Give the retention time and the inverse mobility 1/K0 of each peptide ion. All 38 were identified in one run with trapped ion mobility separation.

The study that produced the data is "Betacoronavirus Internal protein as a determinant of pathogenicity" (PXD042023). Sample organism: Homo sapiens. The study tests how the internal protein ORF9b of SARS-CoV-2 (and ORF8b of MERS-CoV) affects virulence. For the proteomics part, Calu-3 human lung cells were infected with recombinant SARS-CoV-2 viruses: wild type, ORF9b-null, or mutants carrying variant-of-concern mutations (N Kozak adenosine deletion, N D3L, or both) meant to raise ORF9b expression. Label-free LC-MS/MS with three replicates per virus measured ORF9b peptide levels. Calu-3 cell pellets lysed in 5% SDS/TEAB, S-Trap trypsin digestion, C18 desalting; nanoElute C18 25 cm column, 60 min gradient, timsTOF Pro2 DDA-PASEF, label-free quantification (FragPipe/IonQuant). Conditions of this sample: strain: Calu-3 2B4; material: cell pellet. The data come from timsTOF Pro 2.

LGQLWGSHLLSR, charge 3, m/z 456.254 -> 1/K0 0.804, RT 36.5 min
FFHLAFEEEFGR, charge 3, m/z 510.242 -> 1/K0 0.799, RT 43.5 min
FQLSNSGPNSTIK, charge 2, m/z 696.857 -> 1/K0 0.953, RT 25.9 min
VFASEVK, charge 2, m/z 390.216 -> 1/K0 0.761, RT 19.3 min
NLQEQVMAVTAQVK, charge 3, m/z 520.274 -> 1/K0 0.830, RT 40.5 min
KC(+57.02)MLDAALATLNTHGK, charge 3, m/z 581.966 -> 1/K0 0.884, RT 35.1 min
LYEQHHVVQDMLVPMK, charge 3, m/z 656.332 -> 1/K0 0.897, RT 31.7 min
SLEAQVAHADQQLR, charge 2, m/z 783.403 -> 1/K0 1.078, RT 26.3 min
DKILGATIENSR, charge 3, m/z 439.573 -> 1/K0 0.762, RT 23.1 min
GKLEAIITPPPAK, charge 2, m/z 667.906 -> 1/K0 0.983, RT 27.6 min
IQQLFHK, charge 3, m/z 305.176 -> 1/K0 0.659, RT 15.7 min
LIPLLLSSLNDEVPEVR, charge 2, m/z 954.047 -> 1/K0 1.176, RT 52.5 min
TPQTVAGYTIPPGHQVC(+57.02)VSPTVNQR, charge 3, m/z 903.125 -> 1/K0 1.012, RT 34.0 min
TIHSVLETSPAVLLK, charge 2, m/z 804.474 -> 1/K0 1.095, RT 39.4 min
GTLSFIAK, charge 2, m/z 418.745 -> 1/K0 0.785, RT 28.6 min
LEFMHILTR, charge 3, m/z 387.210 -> 1/K0 0.770, RT 38.6 min
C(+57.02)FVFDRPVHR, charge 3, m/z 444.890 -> 1/K0 0.757, RT 21.0 min
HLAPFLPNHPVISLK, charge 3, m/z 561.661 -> 1/K0 0.889, RT 38.0 min
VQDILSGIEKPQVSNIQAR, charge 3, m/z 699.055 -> 1/K0 0.904, RT 37.6 min
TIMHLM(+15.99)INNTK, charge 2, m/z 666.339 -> 1/K0 0.971, RT 23.2 min
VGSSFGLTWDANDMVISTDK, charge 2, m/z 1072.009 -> 1/K0 1.231, RT 47.2 min
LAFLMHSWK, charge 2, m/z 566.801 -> 1/K0 0.942, RT 35.9 min
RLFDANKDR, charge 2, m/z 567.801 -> 1/K0 0.886, RT 9.6 min
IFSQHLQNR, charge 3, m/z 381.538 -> 1/K0 0.745, RT 13.6 min
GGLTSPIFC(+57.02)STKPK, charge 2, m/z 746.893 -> 1/K0 1.074, RT 26.9 min
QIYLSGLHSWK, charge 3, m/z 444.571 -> 1/K0 0.799, RT 32.4 min
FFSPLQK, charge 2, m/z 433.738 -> 1/K0 0.802, RT 29.6 min
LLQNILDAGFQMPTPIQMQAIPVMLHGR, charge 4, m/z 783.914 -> 1/K0 0.977, RT 54.8 min
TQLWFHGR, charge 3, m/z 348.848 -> 1/K0 0.706, RT 22.6 min
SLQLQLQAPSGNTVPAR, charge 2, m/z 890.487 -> 1/K0 1.122, RT 36.9 min
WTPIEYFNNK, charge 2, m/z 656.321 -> 1/K0 0.955, RT 40.9 min
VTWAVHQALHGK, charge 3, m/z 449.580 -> 1/K0 0.759, RT 17.8 min
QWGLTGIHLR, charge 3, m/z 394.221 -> 1/K0 0.772, RT 35.7 min
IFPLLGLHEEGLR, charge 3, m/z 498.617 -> 1/K0 0.866, RT 42.8 min
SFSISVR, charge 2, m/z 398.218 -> 1/K0 0.769, RT 26.4 min
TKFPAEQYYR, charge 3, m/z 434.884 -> 1/K0 0.757, RT 21.6 min
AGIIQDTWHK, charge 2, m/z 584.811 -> 1/K0 0.906, RT 22.9 min
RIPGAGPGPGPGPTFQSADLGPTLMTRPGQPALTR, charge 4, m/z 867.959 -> 1/K0 1.051, RT 40.1 min